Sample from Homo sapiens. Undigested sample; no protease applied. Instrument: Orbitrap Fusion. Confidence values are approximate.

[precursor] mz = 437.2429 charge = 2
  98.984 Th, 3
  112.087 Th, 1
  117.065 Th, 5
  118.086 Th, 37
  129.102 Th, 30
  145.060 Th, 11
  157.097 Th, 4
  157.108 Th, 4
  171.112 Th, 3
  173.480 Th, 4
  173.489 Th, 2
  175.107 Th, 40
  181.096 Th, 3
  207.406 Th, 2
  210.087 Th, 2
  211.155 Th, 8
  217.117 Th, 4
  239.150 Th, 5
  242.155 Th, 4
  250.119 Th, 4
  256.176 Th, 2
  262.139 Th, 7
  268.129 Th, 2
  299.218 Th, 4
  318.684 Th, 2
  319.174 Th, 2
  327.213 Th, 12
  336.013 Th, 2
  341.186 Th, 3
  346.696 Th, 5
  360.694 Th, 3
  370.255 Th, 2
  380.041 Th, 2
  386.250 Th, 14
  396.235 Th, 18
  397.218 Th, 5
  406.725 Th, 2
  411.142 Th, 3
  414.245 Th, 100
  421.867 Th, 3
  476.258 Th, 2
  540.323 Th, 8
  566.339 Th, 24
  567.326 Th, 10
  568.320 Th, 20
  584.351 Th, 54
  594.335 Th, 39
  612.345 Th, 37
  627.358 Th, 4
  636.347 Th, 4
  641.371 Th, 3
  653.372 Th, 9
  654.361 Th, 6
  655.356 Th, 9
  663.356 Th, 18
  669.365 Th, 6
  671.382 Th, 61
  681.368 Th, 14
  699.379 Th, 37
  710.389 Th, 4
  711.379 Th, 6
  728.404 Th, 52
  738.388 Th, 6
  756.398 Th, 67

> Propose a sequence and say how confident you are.
RVASPTSGV
Reliability: 0.99
Alternatives: n/a

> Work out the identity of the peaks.
112.087 is immonium R-NH3, 117.065 is internal SG-CO, 118.086 is y1, 145.060 is internal SG, 157.097 is y2-H2O, 171.112 is internal VA, 175.107 is y2, 239.150 is b2-NH3, 256.176 is b2, 262.139 is y3, 299.218 is a3, 327.213 is b3, 341.186 is b7-H2O 2+, 386.250 is a4, 396.235 is b4-H2O, 397.218 is b4-NH3, 414.245 is b4, 584.351 is a6, 594.335 is b6-H2O, 612.345 is b6, 671.382 is a7, 681.368 is b7-H2O, 699.379 is b7, 728.404 is a8, 738.388 is b8-H2O, 756.398 is b8

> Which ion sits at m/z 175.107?
Peak m/z 175.107 -> y2: the last 2 residues (GV), charge 1+.

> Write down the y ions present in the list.
y1, y2 and y3.

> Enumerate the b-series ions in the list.
b2, b3, b4, b6, b7 and b8.